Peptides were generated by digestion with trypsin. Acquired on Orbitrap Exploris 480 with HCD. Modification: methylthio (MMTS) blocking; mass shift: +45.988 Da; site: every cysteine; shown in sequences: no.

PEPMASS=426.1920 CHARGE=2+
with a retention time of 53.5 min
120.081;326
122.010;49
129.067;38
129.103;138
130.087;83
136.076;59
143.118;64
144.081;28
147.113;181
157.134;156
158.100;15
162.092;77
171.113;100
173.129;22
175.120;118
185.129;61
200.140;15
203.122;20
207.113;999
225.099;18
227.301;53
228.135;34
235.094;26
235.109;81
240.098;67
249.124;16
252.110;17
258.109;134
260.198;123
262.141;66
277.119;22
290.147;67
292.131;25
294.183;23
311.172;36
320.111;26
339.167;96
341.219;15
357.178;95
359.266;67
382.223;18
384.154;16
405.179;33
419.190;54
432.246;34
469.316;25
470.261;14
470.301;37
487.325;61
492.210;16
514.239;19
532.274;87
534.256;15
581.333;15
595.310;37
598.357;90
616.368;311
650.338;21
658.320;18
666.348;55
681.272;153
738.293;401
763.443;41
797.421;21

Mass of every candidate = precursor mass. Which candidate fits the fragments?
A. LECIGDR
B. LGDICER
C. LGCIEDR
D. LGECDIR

It is C, LGCIEDR.

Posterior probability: 99%
Ions assigned:
ion	m/z
y1	175.120
y2	290.147
y3	419.190
y4	532.274
y5	681.272
y6	738.293
b2	171.113
b3	320.111
a2	143.118